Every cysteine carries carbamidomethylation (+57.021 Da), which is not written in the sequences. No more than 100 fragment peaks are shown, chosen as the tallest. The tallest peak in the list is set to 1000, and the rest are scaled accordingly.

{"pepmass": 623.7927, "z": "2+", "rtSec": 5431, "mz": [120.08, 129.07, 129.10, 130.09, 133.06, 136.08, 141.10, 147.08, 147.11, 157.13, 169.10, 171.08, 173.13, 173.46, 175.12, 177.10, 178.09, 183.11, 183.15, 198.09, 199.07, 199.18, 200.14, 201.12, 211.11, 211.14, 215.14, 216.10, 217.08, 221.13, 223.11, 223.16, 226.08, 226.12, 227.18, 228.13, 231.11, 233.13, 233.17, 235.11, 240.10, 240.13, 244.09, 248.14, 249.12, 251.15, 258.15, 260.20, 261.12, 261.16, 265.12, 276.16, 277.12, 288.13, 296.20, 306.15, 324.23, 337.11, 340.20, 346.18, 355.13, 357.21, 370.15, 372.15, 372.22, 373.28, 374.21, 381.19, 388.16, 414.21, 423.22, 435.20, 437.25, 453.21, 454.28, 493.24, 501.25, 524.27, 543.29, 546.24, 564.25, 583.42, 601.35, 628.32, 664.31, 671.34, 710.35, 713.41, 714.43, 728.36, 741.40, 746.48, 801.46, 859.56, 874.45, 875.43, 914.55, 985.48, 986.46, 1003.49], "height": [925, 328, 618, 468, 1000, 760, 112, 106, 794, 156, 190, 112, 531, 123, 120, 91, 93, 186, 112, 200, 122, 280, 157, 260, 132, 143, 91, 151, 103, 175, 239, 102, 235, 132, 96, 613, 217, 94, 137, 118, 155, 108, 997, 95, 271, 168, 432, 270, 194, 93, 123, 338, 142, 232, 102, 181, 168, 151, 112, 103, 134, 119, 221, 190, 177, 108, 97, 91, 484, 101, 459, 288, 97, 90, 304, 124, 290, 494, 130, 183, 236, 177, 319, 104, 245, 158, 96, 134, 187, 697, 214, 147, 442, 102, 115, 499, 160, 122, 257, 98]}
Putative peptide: NEQFGFTFEK
Confidence: 55%
Competing matches: NQEFGFTFEK (20%)
These differ by one swap of neighbours.
Ions assigned for the leading candidate: 147.11 [y1], 276.16 [y2], 423.22 [y3], 524.27 [y4], 671.34 [y5], 728.36 [y6], 875.43 [y7], 1003.49 [y8], 244.09 [b2], 372.15 [b3], 129.10 [y1-H2O], 130.09 [y1-NH3], 258.15 [y2-H2O], 710.35 [y6-H2O], 985.48 [y8-H2O], 986.46 [y8-NH3], 493.24 [y8-H2O 2+], 226.08 [b2-H2O], 355.13 [b3-NH3], 216.10 [a2], 288.13 [int(GFT-H2O)], 306.15 [int(GFT)], 453.21 [int(FGFT)], 120.08 [immonium F]

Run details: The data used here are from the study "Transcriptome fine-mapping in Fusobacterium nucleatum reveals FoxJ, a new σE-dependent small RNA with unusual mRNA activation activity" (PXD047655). The sample analysed here came from Fusobacterium nucleatum subsp. nucleatum ATCC 23726. The sample: strain: ATCC 23726; material: cells; genome: NZ_CP028109.1. Proteins were subjected to digestion with trypsin. Spectra were recorded on Orbitrap Fusion using HCD fragmentation.